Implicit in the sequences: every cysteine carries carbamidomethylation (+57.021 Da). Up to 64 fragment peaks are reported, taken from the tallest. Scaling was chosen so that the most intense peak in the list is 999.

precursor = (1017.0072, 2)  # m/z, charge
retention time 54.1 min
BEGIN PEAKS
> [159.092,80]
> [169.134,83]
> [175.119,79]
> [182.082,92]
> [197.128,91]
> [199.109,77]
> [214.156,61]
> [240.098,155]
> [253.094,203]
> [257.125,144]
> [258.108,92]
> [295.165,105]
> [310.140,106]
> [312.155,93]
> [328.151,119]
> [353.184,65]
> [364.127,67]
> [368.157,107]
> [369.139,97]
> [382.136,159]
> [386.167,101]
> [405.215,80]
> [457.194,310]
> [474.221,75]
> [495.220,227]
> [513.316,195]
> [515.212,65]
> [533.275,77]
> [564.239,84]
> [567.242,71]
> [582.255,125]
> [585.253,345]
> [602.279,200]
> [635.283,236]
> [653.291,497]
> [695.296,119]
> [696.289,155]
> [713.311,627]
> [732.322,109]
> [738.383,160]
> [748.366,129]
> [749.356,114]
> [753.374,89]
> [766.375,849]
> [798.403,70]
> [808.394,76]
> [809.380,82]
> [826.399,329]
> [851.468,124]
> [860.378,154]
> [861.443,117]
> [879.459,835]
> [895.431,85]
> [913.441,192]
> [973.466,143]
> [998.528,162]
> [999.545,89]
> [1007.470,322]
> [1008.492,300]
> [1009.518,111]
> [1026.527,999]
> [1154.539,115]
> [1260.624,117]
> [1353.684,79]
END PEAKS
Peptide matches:
- HDELSAILFPTEEQQIY (0.99)
Mods: none
Monoisotopic mass: 2031.9789 Da
Mass error: +10.3 ppm
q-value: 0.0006
Protein match: Vitellogenin B (A0A4Y5R7W2)
Protein positions: 658-674
Neutral mass: 2032.000 Da
Cleavage: one end was not made by the enzyme
Order not fixed by the main ion series: H1-D2, P10-E12, E13-Q15
Peaks accounted for:
  182.082 y1
  295.165 y2
  1007.470 y8
  1154.539 y9
  253.094 b2
  382.136 b3
  495.220 b4
  582.255 b5
  653.291 b6
  766.375 b7
  879.459 b8
  1026.527 b9
  1353.684 b12
  405.215 y3-H2O
  533.275 y4-H2O
  364.127 b3-H2O
  564.239 b5-H2O
  635.283 b6-H2O
  748.366 b7-H2O
  861.443 b8-H2O
  738.383 a7
  851.468 a8
  998.528 a9
  1008.492 prec-NH3++
  199.109 PT internal
  240.098 EQ-H2O internal
  257.125 QQ internal
  258.108 EQ internal
  310.140 PTE-H2O internal
  328.151 PTE internal
  368.157 EQQ-H2O internal
  386.167 EQQ internal
  457.194 PTEE internal
  515.212 EEQQ internal
  585.253 PTEEQ internal
  713.311 PTEEQQ internal

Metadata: The sample: material: dried whole insect powder. Protease used: trypsin. Measured on Q Exactive HF.